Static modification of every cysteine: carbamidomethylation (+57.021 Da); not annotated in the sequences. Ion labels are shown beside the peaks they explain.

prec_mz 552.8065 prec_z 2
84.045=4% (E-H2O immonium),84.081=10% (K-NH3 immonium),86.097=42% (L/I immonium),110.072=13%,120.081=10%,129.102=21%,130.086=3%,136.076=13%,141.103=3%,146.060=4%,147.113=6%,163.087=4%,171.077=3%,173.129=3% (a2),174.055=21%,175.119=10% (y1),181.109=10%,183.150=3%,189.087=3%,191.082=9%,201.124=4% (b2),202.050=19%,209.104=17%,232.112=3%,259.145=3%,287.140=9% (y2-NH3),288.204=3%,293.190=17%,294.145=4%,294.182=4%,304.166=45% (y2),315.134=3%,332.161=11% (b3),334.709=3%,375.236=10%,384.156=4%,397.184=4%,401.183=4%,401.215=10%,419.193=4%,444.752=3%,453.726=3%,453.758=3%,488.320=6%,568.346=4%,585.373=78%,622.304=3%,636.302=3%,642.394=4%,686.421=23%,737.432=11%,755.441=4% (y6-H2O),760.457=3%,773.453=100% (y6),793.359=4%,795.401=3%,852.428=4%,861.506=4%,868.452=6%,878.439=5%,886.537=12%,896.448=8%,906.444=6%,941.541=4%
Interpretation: SIMILN[Deamidated]KER
Reliability: 0.90
Mods: deamidation on N6
Calculated mass: 1103.6009 Da
Explained intensity: 36%
Residues the ladder does not order: S1-I2, I4-K7

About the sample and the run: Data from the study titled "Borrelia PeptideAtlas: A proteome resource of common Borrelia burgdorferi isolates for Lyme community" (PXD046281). Organism of origin: Borreliella burgdorferi. Sample conditions: run type: fraction series; strain: B31-5A4; extract: total proteome, high pH reversed-phase fractionation; fraction: fraction 1.